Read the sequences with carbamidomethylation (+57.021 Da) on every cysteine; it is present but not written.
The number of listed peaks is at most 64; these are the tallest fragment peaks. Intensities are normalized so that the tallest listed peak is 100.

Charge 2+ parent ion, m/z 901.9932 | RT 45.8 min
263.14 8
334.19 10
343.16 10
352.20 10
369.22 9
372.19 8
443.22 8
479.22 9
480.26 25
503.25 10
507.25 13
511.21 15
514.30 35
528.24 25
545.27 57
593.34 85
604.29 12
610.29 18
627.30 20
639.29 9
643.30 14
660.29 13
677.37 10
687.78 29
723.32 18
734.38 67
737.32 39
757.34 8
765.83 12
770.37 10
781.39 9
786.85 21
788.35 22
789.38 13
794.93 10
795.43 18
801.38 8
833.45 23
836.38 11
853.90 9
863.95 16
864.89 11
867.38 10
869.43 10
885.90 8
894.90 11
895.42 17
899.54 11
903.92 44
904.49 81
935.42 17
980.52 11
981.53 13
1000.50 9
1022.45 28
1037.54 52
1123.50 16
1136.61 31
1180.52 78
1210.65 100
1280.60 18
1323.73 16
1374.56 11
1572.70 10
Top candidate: LTHQLPLVSAYSQFAK
Confidence: 0.90
PTMs: none; Molecular formula: C84H131N21O23; Bond coverage: 4 of 15; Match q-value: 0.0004; Protein match: Carbon catabolite repressor protein 4 homolog 1 (CCR4-1, Q8W0Z9); Residues the ladder does not order: L1-T2, P6-K16
Ion assignments:
- 334.19: b3-H2O
- 352.20: b3
- 480.26: b4
- 593.34: b5
- 794.93: y14 2+
- 795.43: y14 2+ isotope
- 1210.65: y11
- 1323.73: y12

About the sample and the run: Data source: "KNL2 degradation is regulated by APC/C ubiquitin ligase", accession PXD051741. The sample was obtained from Arabidopsis thaliana. Conditions of this sample: extract: IgG bead affinity purification, in-gel tryptic digest. Protease for the digest: trypsin. The instrument was maXis.